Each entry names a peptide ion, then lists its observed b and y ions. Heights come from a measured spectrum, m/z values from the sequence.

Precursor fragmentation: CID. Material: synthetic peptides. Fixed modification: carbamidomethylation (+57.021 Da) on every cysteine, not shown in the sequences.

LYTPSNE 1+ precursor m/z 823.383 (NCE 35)
262.1034 3 y2
349.1354 3 y3
446.1881 100 y4
547.2358 32 y5
562.2871 1 b5
676.3301 9 b6
710.2991 1 y6

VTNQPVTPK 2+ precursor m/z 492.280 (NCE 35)
147.1128 2 y1
201.1234 21 b2
244.1656 47 y2
315.1663 4 b3
345.2133 45 y3
392.2216 46 y7^2+
443.2249 71 b4
444.2816 10 y4
540.2776 2 b5
541.3344 100 y5
639.3461 24 b6
669.3930 18 y6
740.3937 31 b7
783.4359 73 y7
837.4465 1 b8
884.4836 9 y8

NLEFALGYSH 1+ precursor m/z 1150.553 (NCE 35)
357.1768 2 b3
406.1721 10 y3
463.1936 67 y4
504.2453 4 b4
575.2824 15 b5
576.2776 66 y5
647.3148 54 y6
688.3665 20 b6
745.3879 22 b7
794.3832 100 y7
908.4512 79 b8
923.4258 37 y8
995.4833 60 b9
1036.5098 18 y9

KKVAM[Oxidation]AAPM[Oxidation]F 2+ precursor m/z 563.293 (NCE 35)
313.1216 5 y2
356.2656 5 b3
410.1744 100 y3
427.3027 5 b4
481.2115 74 y4
499.2459 14 y9^2+
574.3381 5 b5
645.3752 9 b6
699.2841 7 y6
716.4124 100 b7
770.3212 5 y7
813.4651 5 b8
869.3896 2 y8
997.4846 5 y9

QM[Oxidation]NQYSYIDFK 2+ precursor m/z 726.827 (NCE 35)
276.1013 10 b2
294.1812 66 y2
343.1814 4 y5^2+
390.1442 13 b3
409.2082 64 y3
468.2291 1 y7^2+
518.2028 3 b4
522.2922 40 y4
589.2798 7 y9^2+
662.7975 8 y10^2+
681.2661 5 b5
685.3555 81 y5
768.2981 2 b6
772.3876 100 y6
931.3615 3 b7
935.4509 80 y7
1044.4456 6 b8
1063.5095 9 y8
1159.4724 17 b9
1177.5524 24 y9
1306.5409 3 b10

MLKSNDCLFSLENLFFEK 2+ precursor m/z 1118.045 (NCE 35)
373.2268 2 b3
423.2238 14 y3
460.2588 6 b4
570.2922 19 y4
574.3018 2 b5
598.7756 2 b10^2+
637.3268 4 y10^2+
655.3176 1 b11^2+
683.3763 9 y5
689.3287 41 b6
693.8688 2 y11^2+
719.8389 10 b12^2+
776.8604 3 b13^2+
797.4192 20 y6
831.3976 3 y13^2+
833.4024 4 b14^2+
849.3593 10 b7
888.4191 3 y14^2+
906.9366 13 b15^2+
926.4618 28 y7
931.9351 8 y15^2+
962.4434 20 b8
980.4708 13 b16^2+
995.9826 75 y16^2+
1039.5459 22 y8
1044.9921 16 b17^2+
1052.5247 24 y17^2+
1109.5118 100 b9
1126.5779 40 y9
1196.5438 17 b10
1273.6464 51 y10
1309.6279 16 b11
1386.7303 17 y11
1438.6705 14 b12
1546.7610 72 y12
1552.7134 5 b13
1661.7880 10 y13
1665.7975 17 b14
1775.8309 12 y14
1812.8658 13 b15
1862.8629 29 y15
1959.9343 4 b16